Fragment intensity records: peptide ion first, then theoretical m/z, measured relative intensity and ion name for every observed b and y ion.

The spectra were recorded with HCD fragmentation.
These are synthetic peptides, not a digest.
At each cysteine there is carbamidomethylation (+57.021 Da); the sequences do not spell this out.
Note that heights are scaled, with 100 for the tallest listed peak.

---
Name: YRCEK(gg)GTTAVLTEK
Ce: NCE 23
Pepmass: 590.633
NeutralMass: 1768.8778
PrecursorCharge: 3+
mass: [147.11, 276.16, 320.17, 377.20, 381.22, 426.20, 431.75, 454.71, 490.29, 505.23, 555.75, 589.36, 609.24, 640.81, 660.39, 697.35, 725.86, 747.87, 761.44, 851.38, 862.49, 908.40, 919.51, 1009.45]
relInt: [16, 6, 12, 22, 6, 94, 7, 39, 25, 86, 42, 55, 29, 21, 73, 16, 8, 10, 100, 16, 37, 15, 79, 14]
annotation: ["y1", "y2", "b2", "y3", "y7²⁺", "b5²⁺", "y8²⁺", "b6²⁺", "y4", "b7²⁺", "b8²⁺", "y5", "b4", "b10²⁺", "y6", "b11²⁺", "y12²⁺", "b12²⁺", "y7", "b5", "y8", "b6", "y9", "b7"]

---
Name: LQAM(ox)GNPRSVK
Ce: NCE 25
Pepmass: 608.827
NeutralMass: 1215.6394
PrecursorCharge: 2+
mass: [147.11, 242.15, 313.19, 333.21, 460.22, 488.26, 535.77, 552.28, 586.37, 631.29, 757.43, 904.47, 975.50, 1070.54]
relInt: [16, 73, 21, 7, 13, 69, 17, 35, 40, 15, 26, 26, 100, 24]
annotation: ["y1", "b2", "b3", "y3", "b4", "y9²⁺", "b10²⁺", "y10²⁺", "y5", "b6", "y7", "y8", "y9", "b10"]

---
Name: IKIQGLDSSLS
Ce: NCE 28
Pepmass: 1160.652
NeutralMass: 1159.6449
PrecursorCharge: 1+
mass: [242.19, 355.27, 483.33, 508.22, 540.35, 653.43, 678.33, 768.46, 806.39, 855.49, 919.47, 942.53, 1047.57, 1055.61]
relInt: [11, 7, 26, 2, 24, 40, 7, 76, 31, 29, 25, 45, 13, 100]
annotation: ["b2", "b3", "b4", "y5", "b5", "b6", "y7", "b7", "y8", "b8", "y9", "b9", "y10", "b10"]

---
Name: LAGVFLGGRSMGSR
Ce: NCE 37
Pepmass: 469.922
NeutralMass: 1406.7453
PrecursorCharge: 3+
mass: [175.12, 185.13, 242.15, 319.17, 375.69, 404.20, 450.21, 460.74, 534.27, 537.24, 583.81, 612.32, 647.84, 807.39, 1067.54]
relInt: [26, 25, 20, 2, 2, 13, 2, 18, 51, 11, 8, 100, 63, 2, 3]
annotation: ["y1", "b2", "b3", "y3", "y7²⁺", "y8²⁺", "y4", "y9²⁺", "y10²⁺", "y5", "y11²⁺", "y12²⁺", "y13²⁺", "y8", "y10"]

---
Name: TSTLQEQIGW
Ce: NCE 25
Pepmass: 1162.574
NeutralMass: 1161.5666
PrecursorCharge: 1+
mass: [205.10, 262.12, 290.13, 375.20, 403.22, 503.26, 531.28, 632.30, 660.32, 760.36, 788.38, 873.45, 901.46, 958.48, 974.49]
relInt: [2, 5, 3, 7, 8, 16, 20, 13, 29, 13, 68, 17, 100, 25, 3]
annotation: ["y1", "y2", "b3", "y3", "b4", "y4", "b5", "y5", "b6", "y6", "b7", "y7", "b8", "b9", "y8"]

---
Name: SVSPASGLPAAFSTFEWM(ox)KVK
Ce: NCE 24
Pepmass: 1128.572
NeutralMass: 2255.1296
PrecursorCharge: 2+
mass: [187.11, 246.18, 374.28, 442.23, 521.31, 529.26, 586.28, 699.37, 707.39, 779.39, 835.93, 836.43, 864.44, 867.46, 907.96, 938.49, 983.50, 992.01, 1035.52, 1055.52, 1085.56, 1171.58, 1172.59, 1318.65, 1389.69, 1460.72, 1549.75, 1557.78, 1670.86, 1727.88, 1735.83, 1814.91, 1882.87, 1885.95, 1983.00]
relInt: [1, 1, 4, 2, 3, 4, 5, 41, 4, 10, 3, 6, 7, 4, 7, 7, 4, 81, 44, 6, 6, 9, 4, 10, 8, 3, 2, 100, 4, 6, 1, 3, 1, 2, 1]
annotation: ["b2", "y2", "y3", "b5", "y4", "b6", "b7", "b8", "y5", "y13²⁺", "y14²⁺", "y6", "y15²⁺", "b10", "y16²⁺", "b11", "y7", "y18²⁺", "y19²⁺", "b20²⁺", "b12", "y9", "b13", "y10", "y11", "y12", "b16", "y13", "y14", "y15", "b17", "y16", "b18", "y17", "y18"]

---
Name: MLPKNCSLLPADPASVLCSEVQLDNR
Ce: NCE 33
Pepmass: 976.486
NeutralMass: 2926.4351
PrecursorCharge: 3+
mass: [175.12, 245.13, 289.16, 404.19, 517.27, 645.33, 744.40, 873.44, 944.47, 960.47, 1057.55, 1120.51, 1225.64, 1233.59, 1332.66, 1340.67, 1419.69, 1490.73, 1587.78]
relInt: [26, 12, 100, 28, 19, 27, 29, 19, 19, 49, 23, 67, 7, 64, 15, 15, 20, 8, 17]
annotation: ["y1", "b2", "y2", "y3", "y4", "y5", "y6", "y7", "b8", "y8", "b9", "y9", "b11", "y10", "y11", "b12", "y12", "y13", "y14"]

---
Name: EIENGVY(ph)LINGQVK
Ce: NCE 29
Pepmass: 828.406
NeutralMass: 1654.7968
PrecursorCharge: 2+
mass: [147.11, 243.13, 246.18, 372.18, 374.24, 431.26, 545.30, 557.29, 585.80, 642.82, 658.39, 771.47, 1014.50, 1113.57, 1170.59, 1284.63]
relInt: [14, 15, 4, 6, 3, 23, 46, 5, 5, 14, 21, 24, 100, 17, 42, 24]
annotation: ["y1", "b2", "y2", "b3", "y3", "y4", "y5", "y9²⁺", "y10²⁺", "y11²⁺", "y6", "y7", "y8", "y9", "y10", "y11"]

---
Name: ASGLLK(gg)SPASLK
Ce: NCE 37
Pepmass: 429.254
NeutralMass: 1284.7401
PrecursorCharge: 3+
mass: [147.11, 159.08, 216.10, 260.20, 329.18, 347.23, 418.27, 422.75, 442.27, 479.29, 515.32, 602.35, 684.40, 844.49, 957.57]
relInt: [38, 27, 8, 21, 10, 41, 26, 3, 4, 7, 100, 88, 1, 21, 8]
annotation: ["y1", "b2", "b3", "y2", "b4", "y3", "y4", "y7²⁺", "b5", "y8²⁺", "y5", "y6", "b6", "y7", "y8"]

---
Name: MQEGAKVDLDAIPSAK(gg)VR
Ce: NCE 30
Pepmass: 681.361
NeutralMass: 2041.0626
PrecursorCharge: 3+
mass: [175.12, 260.11, 274.19, 386.23, 389.15, 516.33, 517.21, 544.26, 579.78, 587.36, 645.30, 674.39, 744.37, 771.45, 884.53, 891.99, 955.57, 972.48, 1087.51, 1158.55, 1271.63]
relInt: [2, 8, 1, 47, 2, 2, 2, 8, 5, 5, 1, 13, 2, 100, 2, 1, 1, 2, 4, 16, 3]
annotation: ["y1", "b2", "y2", "y6²⁺", "b3", "y3", "b5", "b10²⁺", "b11²⁺", "y4", "b6", "y5", "b7", "y6", "y7", "y16²⁺", "y8", "b9", "b10", "b11", "b12"]

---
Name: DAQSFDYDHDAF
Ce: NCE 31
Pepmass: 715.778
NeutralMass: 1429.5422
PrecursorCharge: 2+
mass: [166.09, 187.07, 237.12, 315.13, 384.15, 402.16, 489.21, 540.21, 604.24, 622.75, 767.30, 882.33, 1029.39, 1116.43, 1194.43, 1244.49, 1265.47]
relInt: [42, 100, 6, 65, 30, 27, 54, 2, 35, 5, 40, 64, 56, 98, 7, 5, 7]
annotation: ["y1", "b2", "y2", "b3", "y6²⁺", "b4", "y4", "b9²⁺", "y5", "y10²⁺", "y6", "y7", "y8", "y9", "b10", "y10", "b11"]

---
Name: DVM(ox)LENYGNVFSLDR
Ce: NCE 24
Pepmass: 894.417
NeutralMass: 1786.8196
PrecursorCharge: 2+
mass: [175.12, 215.10, 290.15, 362.14, 403.23, 475.22, 490.26, 604.26, 637.33, 718.31, 736.40, 787.37, 850.44, 881.37, 907.46, 938.39, 1052.44, 1070.53, 1151.50, 1184.57, 1298.57, 1313.61, 1426.70]
relInt: [10, 8, 22, 94, 14, 33, 52, 32, 62, 9, 17, 36, 16, 36, 100, 3, 4, 49, 21, 77, 6, 49, 28]
annotation: ["y1", "b2", "y2", "b3", "y3", "b4", "y4", "b5", "y5", "b6", "y6", "y13²⁺", "y7", "b7", "y8", "b8", "b9", "y9", "b10", "y10", "b11", "y11", "y12"]

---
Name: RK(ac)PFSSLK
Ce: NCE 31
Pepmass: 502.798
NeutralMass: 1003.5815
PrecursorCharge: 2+
mass: [147.11, 260.20, 286.17, 327.21, 329.69, 347.23, 373.20, 434.26, 571.34, 658.37, 678.38, 745.40, 848.49, 858.48]
relInt: [77, 22, 4, 13, 7, 10, 2, 6, 28, 22, 10, 100, 3, 67]
annotation: ["y1", "y2", "b4²⁺", "b2", "b5²⁺", "y3", "b6²⁺", "y4", "b4", "b5", "y6", "b6", "y7", "b7"]